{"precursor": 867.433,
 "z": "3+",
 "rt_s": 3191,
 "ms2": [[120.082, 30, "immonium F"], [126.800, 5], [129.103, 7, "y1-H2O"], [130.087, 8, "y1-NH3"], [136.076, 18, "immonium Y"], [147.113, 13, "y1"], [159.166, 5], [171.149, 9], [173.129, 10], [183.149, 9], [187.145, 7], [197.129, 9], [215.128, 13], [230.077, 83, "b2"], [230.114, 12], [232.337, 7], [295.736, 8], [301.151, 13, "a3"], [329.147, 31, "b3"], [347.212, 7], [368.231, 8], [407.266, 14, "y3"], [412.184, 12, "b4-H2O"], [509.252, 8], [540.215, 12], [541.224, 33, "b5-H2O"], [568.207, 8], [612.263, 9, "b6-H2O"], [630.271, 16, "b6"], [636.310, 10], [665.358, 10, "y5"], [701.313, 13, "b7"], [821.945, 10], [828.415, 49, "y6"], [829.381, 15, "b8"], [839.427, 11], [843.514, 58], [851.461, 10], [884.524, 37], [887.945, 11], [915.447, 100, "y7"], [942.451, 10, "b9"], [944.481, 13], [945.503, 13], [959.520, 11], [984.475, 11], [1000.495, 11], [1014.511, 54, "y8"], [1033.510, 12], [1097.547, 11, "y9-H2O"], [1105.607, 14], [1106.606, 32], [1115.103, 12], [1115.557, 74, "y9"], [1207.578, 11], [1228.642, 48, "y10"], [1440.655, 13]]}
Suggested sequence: DNVTEAAQLNDSIITVSYEEFLK at M+1
Confidence: 90%
Mods: none
Bond coverage: 14 of 22
Protein: ATPase family AAA domain-containing protein 5 (ATAD5, Q96QE3)
Location: 250-272
Organism: Homo sapiens
Neutral mass: 2599.277 Da (M+1 peak)

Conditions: Derived from Homo sapiens. Enzymatic digestion was performed using trypsin. Fragmentation type: HCD.